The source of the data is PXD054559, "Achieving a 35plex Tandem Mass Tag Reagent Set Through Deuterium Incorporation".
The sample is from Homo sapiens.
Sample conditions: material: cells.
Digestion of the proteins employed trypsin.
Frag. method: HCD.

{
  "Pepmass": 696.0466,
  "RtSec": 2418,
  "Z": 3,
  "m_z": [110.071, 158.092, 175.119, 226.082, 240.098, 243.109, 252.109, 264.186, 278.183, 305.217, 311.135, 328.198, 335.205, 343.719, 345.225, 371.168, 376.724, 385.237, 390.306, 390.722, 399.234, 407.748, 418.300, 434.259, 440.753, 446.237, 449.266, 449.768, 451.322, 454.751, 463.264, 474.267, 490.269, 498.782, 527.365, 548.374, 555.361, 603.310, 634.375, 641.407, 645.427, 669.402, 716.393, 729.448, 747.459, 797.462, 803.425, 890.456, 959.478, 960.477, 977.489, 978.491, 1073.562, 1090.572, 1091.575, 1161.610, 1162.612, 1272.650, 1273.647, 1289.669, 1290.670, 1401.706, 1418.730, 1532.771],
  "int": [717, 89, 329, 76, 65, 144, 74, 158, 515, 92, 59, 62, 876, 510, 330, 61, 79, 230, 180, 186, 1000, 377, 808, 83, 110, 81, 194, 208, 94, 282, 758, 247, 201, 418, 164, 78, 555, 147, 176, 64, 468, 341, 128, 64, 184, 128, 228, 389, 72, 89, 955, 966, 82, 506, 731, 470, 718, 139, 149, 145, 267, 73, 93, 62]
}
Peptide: (+304.21)-LHNQQALSSSIEEGLR, probability 99%
Chemical formula: C82[13C]7H149N25[15N]2O30; Calculated mass: 2085.1139 Da; Explained intensity: 70%; Bonds covered: 14 of 15; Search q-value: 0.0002; Neutral mass: 2085.118 Da
Peak labels: 399.23 b4(2+) | 978.49 y9 13C | 977.49 y9 | 335.21 b3(2+) | 418.30 b1 | 463.26 b5(2+) | 110.07 Imm-H | 555.36 b2 | 278.18 b2(2+) | 1090.57 y10 | 1161.61 y11 | 498.78 b6(2+) | 890.46 y8 | 669.40 b3 | 345.23 y3 | 175.12 y1 | 454.75 b5-17(2+) | 474.27 y4 | 803.43 y7 | 490.27 b6-17(2+) | 390.72 b4-17(2+) | 390.31 a1 | 527.37 a2 | 1273.65 y12-17 13C | 603.31 y5 | 1289.67 y12 | 243.11 int NQ | 1272.65 y12-17 | 716.39 y6 | 797.46 b4 | 305.22 intact tag | 158.09 y1-17 | 252.11 int HN | 959.48 y9-18 | 641.41 a3 | 328.20 y3-17 | 371.17 int NQQ